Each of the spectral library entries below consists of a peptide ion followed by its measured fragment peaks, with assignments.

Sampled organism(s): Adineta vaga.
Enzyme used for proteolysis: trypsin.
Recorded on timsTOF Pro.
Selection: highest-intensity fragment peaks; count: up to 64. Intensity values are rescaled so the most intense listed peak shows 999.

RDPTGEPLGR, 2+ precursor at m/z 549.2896
826.444 , 999 y8; 656.302 , 771 b6
540.778 , 607 precursor-NH3²⁺; 442.279 , 557 y4
272.135 , 347 b2; 628.305 , 251 a6
527.266 , 247 b5; 941.467 , 190 y9
425.253 , 187 y4-NH3; 923.461 , 156 b9
628.342 , 155 y6; 729.392 , 155 y7
838.443 , 136 a8; 850.441 , 108
639.276 , 107 b6-NH3; 866.437 , 102 b8
540.286 , 98 precursor-H2O²⁺; 527.779 , 78
255.109 , 71 b2-NH3; 470.238 , 71 b4
1038.519 , 67; 413.727 , 62 y8²⁺
385.174 , 60 internal PTGE; 737.356 , 56
611.280 , 56; 808.428 , 53 y8-H2O
782.415 , 52; 520.269 , 47
571.320 , 46 y5; 895.462 , 44 a9
963.523 , 44; 612.275 , 42
906.430 , 41 b9-NH3; 227.114 , 37
519.769 , 37; 345.224 , 36 y3
382.245 , 32; 454.224 , 30 b9-NH3²⁺ M+1
223.153 , 30; 821.420 , 29
400.256 , 27; 638.289 , 27 b6-H2O
753.353 , 27 b7; 453.722 , 26 b9-NH3²⁺
593.307 , 25; 213.086 , 25 internal DP
511.305 , 24; 424.269 , 24 y4-H2O
364.237 , 24; 442.243 , 23 a4
712.384 , 23; 764.409 , 22
377.177 , 22 b7²⁺; 951.451 , 21
251.152 , 21; 833.416 , 21
610.333 , 21 y6-H2O; 531.768 , 20
827.407 , 20; 510.234 , 20 b5-NH3
257.117 , 19; 285.193 , 19
462.236 , 19 b9²⁺; 826.397 , 19
Chance of being right: 0.99